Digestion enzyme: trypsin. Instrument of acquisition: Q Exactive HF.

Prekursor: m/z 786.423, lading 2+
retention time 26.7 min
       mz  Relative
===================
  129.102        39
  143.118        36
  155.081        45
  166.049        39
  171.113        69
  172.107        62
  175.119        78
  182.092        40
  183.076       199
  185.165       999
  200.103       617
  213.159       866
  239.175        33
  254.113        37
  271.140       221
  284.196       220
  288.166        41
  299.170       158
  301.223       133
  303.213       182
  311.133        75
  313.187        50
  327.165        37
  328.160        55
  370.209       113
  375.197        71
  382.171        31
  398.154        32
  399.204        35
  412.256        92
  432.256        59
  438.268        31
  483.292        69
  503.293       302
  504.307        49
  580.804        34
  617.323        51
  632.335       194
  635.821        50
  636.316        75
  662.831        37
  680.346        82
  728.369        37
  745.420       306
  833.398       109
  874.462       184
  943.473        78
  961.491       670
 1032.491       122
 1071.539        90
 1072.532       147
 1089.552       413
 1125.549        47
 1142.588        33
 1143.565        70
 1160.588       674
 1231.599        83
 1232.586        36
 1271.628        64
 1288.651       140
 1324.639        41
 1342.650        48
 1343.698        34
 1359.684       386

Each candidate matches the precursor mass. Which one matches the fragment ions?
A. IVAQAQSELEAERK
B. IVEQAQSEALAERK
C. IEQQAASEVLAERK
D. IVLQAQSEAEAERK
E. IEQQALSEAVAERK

Choice A (IVAQAQSELEAERK).

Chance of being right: 99%
Explained peaks:
129.102 → y1-H2O+
143.118 → internal-VA-CO
171.113 → internal-VA
172.107 → internal-AQ-CO
185.165 → a2+
200.103 → internal-AQ
213.159 → b2+
271.140 → internal-AQA
284.196 → b3+
299.170 → internal-VAQ
303.213 → y2+
328.160 → internal-QAQ
370.209 → internal-VAQA
412.256 → b4+
432.256 → y3+
483.292 → b5+
503.293 → y4+
580.804 → y10++
632.335 → y5+
635.821 → y11-H2O++
636.316 → y11-NH3++
680.346 → y12++
745.420 → y6+
874.462 → y7+
961.491 → y8+
1071.539 → y9-H2O+
1072.532 → y9-NH3+
1089.552 → y9+
1142.588 → y10-H2O+
1143.565 → y10-NH3+
1160.588 → y10+
1271.628 → y11-NH3+
1288.651 → y11+
1342.650 → y12-NH3+
1359.684 → y12+